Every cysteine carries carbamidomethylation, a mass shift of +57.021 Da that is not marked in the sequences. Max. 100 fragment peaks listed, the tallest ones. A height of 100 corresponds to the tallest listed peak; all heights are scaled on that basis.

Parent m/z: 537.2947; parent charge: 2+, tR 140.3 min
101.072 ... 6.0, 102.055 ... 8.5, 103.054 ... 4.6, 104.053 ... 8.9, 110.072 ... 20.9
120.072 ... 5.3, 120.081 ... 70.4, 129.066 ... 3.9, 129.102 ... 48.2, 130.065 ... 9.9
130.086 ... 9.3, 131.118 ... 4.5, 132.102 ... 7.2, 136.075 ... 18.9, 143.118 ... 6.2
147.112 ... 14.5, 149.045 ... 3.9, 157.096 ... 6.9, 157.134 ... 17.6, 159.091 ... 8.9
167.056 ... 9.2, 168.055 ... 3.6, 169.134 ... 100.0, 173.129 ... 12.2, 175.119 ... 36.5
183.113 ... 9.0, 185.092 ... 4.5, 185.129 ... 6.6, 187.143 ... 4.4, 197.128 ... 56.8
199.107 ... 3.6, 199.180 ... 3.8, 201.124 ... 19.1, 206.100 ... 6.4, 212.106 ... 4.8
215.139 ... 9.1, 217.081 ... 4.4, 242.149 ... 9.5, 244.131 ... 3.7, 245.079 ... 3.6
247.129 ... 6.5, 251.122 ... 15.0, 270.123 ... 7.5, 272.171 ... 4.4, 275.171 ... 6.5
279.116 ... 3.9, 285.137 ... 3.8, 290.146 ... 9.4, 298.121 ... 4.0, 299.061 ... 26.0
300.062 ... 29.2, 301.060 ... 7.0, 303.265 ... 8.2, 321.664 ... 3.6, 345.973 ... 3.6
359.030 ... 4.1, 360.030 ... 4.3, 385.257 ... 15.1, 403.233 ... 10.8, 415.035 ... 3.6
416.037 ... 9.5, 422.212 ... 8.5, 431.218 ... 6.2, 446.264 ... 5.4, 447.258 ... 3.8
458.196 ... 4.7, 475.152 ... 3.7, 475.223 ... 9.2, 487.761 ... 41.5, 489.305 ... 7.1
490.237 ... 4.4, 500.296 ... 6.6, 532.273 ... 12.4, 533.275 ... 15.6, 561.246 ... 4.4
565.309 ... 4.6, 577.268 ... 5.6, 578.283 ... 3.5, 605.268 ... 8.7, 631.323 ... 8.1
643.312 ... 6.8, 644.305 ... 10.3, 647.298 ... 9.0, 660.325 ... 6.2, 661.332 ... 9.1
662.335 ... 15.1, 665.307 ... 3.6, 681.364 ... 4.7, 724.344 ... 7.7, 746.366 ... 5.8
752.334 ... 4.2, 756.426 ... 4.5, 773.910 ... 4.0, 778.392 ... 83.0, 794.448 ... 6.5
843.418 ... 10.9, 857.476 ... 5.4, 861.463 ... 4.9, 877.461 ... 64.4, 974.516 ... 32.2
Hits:
#1 VPVFRPMDL | high
PTMs: none
Formula: C50H80N12O12S
Precursor error: +0.8 ppm
Backbone bonds with an ion: 7 of 8
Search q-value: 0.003
Protein match: Serine/threonine-protein phosphatase 2A 55 kDa regulatory subunit B alpha isoform (PPP2R2A, P63151)
Observed mass: 1072.575 Da
Cleavage: one end was not made by the enzyme
Order taken from the database: P6-M7
What each peak is: 104.053 = M immonium; 120.081 = F immonium; 132.102 = y_1; 169.134 = a_2; 197.128 = b_2; 247.129 = y_2; 475.223 = y_4; 487.761 = y_8^2+; 500.296 = PVFR internal; 532.273 = FRPM internal; 631.323 = y_5; 778.392 = y_6; 877.461 = y_7; 974.516 = y_8

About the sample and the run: The sample comes from Homo sapiens. The sample: material: brain tissue; clinical group: idiopathic Parkinson's disease. Peptides were produced with trypsin as the protease. The mass spectrometer used was Q Exactive HF, with HCD as the fragmentation method.